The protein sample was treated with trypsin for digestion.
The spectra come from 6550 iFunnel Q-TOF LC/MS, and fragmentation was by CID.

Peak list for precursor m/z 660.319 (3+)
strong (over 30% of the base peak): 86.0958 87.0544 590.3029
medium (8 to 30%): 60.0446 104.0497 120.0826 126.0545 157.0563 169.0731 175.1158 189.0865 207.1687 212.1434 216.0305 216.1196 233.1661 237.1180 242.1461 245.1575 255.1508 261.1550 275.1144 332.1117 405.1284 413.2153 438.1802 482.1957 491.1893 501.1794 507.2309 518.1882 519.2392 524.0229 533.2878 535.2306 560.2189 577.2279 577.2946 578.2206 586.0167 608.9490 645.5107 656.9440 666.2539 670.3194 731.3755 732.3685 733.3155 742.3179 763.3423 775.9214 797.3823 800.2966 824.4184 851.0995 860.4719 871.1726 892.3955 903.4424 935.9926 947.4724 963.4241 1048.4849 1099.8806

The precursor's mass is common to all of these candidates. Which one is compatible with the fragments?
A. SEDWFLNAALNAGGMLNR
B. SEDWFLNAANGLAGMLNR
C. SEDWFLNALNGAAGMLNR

Result: C, SEDWFLNALNGAAGMLNR. Ion matches (b and y): 9 for A, 9 for B and 11 for C.

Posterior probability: 0.99
Annotated peaks:
y1 175.1158
y4 533.2878
y5 590.3029
y7 732.3685
y9 903.4424
y14²⁺ 731.3755
y15²⁺ 824.4184
b3 332.1117
b4 518.1882
b7 892.3955
b8 963.4241
a1 60.0446
a2 189.0865
int. NALN 413.2153
int. EDWF 578.2206
L/I immonium 86.0958
N immonium 87.0544
F immonium 120.0826